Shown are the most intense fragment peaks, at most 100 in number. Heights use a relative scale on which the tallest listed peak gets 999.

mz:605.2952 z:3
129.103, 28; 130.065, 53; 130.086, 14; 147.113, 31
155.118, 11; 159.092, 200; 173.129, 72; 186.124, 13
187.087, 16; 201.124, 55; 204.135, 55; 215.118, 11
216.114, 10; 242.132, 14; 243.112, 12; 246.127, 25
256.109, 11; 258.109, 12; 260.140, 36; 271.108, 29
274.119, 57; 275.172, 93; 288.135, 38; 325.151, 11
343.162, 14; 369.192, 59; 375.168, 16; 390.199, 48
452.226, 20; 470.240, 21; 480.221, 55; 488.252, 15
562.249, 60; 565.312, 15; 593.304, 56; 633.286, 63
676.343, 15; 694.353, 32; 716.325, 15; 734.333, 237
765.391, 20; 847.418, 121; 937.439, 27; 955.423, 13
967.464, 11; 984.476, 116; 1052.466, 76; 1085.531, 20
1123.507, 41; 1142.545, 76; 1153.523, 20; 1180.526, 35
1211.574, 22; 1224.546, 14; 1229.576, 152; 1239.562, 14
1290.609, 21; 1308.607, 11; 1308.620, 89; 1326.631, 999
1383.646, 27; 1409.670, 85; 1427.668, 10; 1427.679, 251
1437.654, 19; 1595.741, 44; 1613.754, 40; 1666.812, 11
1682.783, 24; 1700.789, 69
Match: LSWTPSGTHITAGDDAGK - near certain, 99%
Modified residues: none
Chemical formula: C78H120N22O28
Monoisotopic mass: 1812.8642 Da
Mass error: -0.3 ppm
Intensity explained: 85%
Bond coverage: 16 of 17
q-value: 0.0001
Protein match: Cytoplasmic dynein 1 intermediate chain isoform X1 (LOC113501446, A0A7E5WDY2)
Taxon: Trichoplusia ni
Measured neutral mass: 1812.864 Da
Peak assignments: {"y1": 147.113, "y2": 204.135, "y3": 275.172, "y4": 390.199, "y6": 562.249, "y7": 633.286, "y8": 734.333, "y9": 847.418, "y10": 984.476, "y11": 1085.531, "y12": 1142.545, "y13": 1229.576, "y14": 1326.631, "y15": 1427.679, "y16": 1613.754, "y17": 1700.789, "b2": 201.124, "b4": 488.252, "b9": 967.464, "y1-18": 129.103, "y1-17": 130.086, "y2-18": 186.124, "y4-17^2": 187.087, "y8-18": 716.325, "y13-18": 1211.574, "y14-18": 1308.620, "y15-18": 1409.670, "y16-18": 1595.741, "y17-18": 1682.783, "b3-18": 369.192, "b4-18": 470.240, "a2": 173.129, "int. SW-28": 246.127, "int. SW-18": 256.109, "int. WT-28": 260.140, "int. SW": 274.119, "int. WT": 288.135, "int. TPSG": 343.162, "int. SWT": 375.168, "int. PSGTH": 480.221, "int. PSGTHI": 593.304, "Imm-W": 159.092}

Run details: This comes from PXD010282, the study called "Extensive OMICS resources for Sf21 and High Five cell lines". The study covers Spodoptera frugiperda and Trichoplusia ni. Conditions of this sample: strain: High Five; material: cells; extract: tryptic peptides, high pH reversed-phase prefractionated; method: MaxQuant Andromeda peak list, HCD FTMS. The protease used was trypsin. Note that fragments of known charge are reported as if singly charged.